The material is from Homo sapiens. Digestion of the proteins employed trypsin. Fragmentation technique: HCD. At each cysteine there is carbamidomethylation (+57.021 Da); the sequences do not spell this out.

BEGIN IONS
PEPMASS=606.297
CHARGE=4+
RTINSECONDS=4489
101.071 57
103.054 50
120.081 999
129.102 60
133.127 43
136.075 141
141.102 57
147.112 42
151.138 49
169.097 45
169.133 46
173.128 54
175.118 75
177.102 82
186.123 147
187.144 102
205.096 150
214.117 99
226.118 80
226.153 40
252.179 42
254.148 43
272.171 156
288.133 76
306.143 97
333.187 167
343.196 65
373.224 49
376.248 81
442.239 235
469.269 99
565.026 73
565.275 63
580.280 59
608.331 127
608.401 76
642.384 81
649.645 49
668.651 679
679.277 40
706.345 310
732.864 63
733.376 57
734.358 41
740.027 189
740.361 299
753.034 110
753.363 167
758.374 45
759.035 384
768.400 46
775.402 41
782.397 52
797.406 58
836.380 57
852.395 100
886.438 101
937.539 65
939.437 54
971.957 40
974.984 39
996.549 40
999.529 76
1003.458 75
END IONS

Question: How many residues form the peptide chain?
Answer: The peptide is 23 residues long.

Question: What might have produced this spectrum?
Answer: {"FGTLGSRPGQFDRPAGVACDASR": 0.99}

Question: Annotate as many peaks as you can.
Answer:
ion	m/z
imm(F)	120.081
y19^3	668.651
y22^3	759.035
y20^3	706.345
y21^3 M+1	740.361
y21^3	740.027
y3	333.187
b2	205.096
y16^2	852.395
b3	306.143
a2	177.102
PAG internal	226.118
b3-H2O	288.133
y10	1003.458
y1	175.118
y11^2	580.280
imm(Q)	101.071
PA-CO internal	141.102
y18^3	649.645
PA internal	169.097
y6	679.277

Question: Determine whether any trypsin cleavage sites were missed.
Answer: None.

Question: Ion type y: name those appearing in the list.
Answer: y1, y3, y6, y10, y11, y16, y18, y19, y20, y21 and y22.